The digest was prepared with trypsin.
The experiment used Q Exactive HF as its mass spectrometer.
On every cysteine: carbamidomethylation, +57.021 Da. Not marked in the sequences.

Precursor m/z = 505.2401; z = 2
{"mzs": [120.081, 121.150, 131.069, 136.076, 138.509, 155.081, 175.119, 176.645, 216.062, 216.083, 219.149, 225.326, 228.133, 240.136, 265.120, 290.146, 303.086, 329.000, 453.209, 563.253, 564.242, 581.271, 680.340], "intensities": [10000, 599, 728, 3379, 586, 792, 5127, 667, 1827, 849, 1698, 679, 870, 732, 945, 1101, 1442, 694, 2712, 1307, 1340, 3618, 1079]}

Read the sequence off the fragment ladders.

The uncharged mass of the precursor at m/z 505.2401 (2+) is 1008.466 Da.

y fragments, read from the C-terminus, starting with one water and one proton (19.018):
y1 175.119: +156.101 = R
y2 290.146: +115.027 = D
y3 453.209: +163.063 = Y
y4 581.271: +128.062 = Q
y5 680.340: +99.069 = V
The last y ion falls 329.13 short of MH+, which corresponds to a gap (residues unknown)

So far the sequence reads <gap 329.13>VQYDR, with masses in place of the unread parts.

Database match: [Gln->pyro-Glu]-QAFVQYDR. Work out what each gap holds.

The gap of 329.13 is [Gln->pyro-Glu]-QAF, calculated 329.138.
Its calculated mass is 1008.466 Da, and the precursor gives 1008.466.

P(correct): 0.99
Annotated peaks: {"120.081": "F immonium", "136.076": "Y immonium", "155.081": "a2", "175.119": "y1", "228.133": "int. VQ", "290.146": "y2", "453.209": "y3", "563.253": "y4-H2O", "564.242": "y4-NH3", "581.271": "y4", "680.340": "y5"}